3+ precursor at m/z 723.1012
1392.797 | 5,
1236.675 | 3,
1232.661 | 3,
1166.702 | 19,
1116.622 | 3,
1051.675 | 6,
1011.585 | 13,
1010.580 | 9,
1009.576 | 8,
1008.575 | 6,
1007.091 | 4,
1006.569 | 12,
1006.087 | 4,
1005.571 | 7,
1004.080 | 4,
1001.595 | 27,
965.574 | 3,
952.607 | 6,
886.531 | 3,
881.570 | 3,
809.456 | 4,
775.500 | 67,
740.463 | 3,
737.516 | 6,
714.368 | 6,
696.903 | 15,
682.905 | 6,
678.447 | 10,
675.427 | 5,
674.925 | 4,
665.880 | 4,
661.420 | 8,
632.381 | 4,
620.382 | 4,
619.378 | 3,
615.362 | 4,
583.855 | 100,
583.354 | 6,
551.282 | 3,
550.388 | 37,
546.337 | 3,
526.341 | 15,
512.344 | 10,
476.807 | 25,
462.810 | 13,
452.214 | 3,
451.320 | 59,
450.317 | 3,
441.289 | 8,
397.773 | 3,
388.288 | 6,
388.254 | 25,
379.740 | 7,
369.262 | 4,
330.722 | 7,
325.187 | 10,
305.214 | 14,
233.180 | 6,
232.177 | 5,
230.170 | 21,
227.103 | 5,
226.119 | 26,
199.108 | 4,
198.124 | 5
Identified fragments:
198.12,int. PQ-CO
199.11,int. PE-CO
226.12,int. PQ
227.10,int. PE
305.21,tag ion
325.19,int. PQV
369.26,b1++
379.74,y4-NH3++
388.25,y4++
397.77,b2++
441.29,b3++
451.32,y1
452.21,int. PEPQ
476.81,b4++
526.34,b5++
550.39,y2
551.28,int. PEPQV
583.86,b6++
632.38,b7++
661.42,y3-NH3
678.45,y3
696.90,b8++
737.52,b1
775.50,y4
809.46,b10++
881.57,b3
886.53,y5-H2O
952.61,b4
1001.60,y6
1051.68,b5
1116.62,y7
1166.70,b6
1392.80,b8
Assignment: [TMTpro]-K[TMTpro]GSAVDPEPQVK[TMTpro] (prob. 99%)
PTMs: a TMTpro tag on the N-terminus, a TMTpro tag on K1 and a TMTpro tag on K12
Elemental formula: C78[13C]21H166N18[15N]6O28
Theoretical neutral mass: 2166.2830 Da
Share of listed intensity explained: 73%
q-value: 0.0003
Protein match: Heterochromatin protein 1-binding protein 3 (Hp1bp3, Q6P747)
Position in protein: 245-256
Stretches of unproven order: none

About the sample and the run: The sample was obtained from Rattus norvegicus. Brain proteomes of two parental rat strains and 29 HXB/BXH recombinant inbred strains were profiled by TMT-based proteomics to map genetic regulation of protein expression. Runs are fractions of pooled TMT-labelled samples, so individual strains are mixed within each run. Sample details: material: whole brain. Proteolysis: trypsin. The spectra come from Orbitrap Fusion, and fragmentation was by HCD.